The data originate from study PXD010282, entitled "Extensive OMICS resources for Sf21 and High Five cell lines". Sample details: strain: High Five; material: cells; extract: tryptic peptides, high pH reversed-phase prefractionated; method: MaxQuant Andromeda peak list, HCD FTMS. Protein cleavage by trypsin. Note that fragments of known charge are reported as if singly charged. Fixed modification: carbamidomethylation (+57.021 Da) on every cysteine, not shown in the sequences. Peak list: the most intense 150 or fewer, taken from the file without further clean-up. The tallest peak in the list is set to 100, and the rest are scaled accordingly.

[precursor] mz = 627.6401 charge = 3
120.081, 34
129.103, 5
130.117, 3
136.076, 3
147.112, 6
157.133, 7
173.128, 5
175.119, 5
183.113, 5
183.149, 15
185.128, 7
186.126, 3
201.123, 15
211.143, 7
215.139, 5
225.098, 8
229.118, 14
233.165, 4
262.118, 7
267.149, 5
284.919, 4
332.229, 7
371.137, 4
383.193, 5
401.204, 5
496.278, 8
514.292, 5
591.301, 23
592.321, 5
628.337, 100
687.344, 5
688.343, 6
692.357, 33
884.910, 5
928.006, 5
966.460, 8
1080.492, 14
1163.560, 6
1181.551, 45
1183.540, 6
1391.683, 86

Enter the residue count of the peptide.
Length: 17 residues.

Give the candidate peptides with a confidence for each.
LDFNPLTDCLTGSDGKK
Est. probability: 0.99
Lower-ranked matches: none found

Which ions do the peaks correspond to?
Imm-F 120.081, y1-H2O 129.103, y1 147.112, internal PL-CO 183.149, internal GK 186.126, a2 201.123, internal PL 211.143, internal LT 215.139, b2 229.118, internal FN 262.118, y3 332.229, y13-H2O(2+) 687.344, y7 692.357, y10 1080.492, y11 1181.551, y13 1391.683

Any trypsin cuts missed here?
1, C-terminal to K16.

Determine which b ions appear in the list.
b2.